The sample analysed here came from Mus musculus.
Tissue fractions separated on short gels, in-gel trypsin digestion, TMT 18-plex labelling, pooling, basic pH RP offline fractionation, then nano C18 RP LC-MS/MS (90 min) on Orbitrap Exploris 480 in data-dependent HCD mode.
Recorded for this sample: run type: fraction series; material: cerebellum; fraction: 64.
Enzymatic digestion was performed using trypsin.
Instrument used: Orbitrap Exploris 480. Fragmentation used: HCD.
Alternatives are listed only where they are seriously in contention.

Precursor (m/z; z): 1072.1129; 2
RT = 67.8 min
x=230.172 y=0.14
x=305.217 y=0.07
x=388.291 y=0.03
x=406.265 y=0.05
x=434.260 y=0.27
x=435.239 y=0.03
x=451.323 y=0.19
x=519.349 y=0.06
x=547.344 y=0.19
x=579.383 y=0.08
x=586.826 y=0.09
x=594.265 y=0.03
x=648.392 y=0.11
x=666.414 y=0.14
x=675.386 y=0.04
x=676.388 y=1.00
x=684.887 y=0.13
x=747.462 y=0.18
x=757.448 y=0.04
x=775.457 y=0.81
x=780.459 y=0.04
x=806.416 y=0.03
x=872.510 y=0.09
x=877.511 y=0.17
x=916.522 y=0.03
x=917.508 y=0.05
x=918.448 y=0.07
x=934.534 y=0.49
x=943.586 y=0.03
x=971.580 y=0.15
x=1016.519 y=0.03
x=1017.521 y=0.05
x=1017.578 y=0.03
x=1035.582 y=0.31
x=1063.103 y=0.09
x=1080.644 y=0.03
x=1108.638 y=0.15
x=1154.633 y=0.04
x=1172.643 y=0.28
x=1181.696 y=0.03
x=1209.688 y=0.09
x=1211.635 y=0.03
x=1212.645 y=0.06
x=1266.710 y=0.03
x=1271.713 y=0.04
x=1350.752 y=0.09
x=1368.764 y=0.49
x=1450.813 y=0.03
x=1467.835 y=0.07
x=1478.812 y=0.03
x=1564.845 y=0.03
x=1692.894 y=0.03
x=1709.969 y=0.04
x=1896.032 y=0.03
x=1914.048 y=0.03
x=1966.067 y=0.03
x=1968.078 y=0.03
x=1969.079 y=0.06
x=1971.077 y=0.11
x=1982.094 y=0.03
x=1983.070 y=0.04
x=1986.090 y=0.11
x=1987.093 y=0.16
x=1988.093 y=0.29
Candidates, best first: {"(tmtpro)-ELEVPVHTGPNSQK(tmtpro)": "high"}
Chemical formula: C82[13C]14H157N21[15N]4O29; Precursor error: +8.5 ppm; Explained intensity: 81%; Bond coverage: 13 of 13; Taxon: Mus musculus; Stretches of unproven order: none
Ions assigned:
  305.217 whole tag
  406.265 a1
  434.260 b1
  435.239 int(PVHT)
  451.323 y1
  519.349 a2
  547.344 b2
  579.383 y2
  586.826 y8(2+)
  648.392 a3
  666.414 y3
  676.388 b3
  684.887 y10(2+)
  747.462 a4
  757.448 b4-18
  775.457 b4
  780.459 y4
  872.510 b5
  877.511 y5
  916.522 y6-18
  917.508 y6-17
  934.534 y6
  943.586 a6
  971.580 b6
  1017.578 y7-18
  1035.582 y7
  1063.103 precursor-18(2+)
  1080.644 a7
  1108.638 b7
  1154.633 y8-18
  1172.643 y8
  1181.696 a8
  1209.688 b8
  1266.710 b9
  1271.713 y9
  1350.752 y10-18
  1368.764 y10
  1450.813 y11-17
  1467.835 y11
  1564.845 b12
  1692.894 b13
  1709.969 y13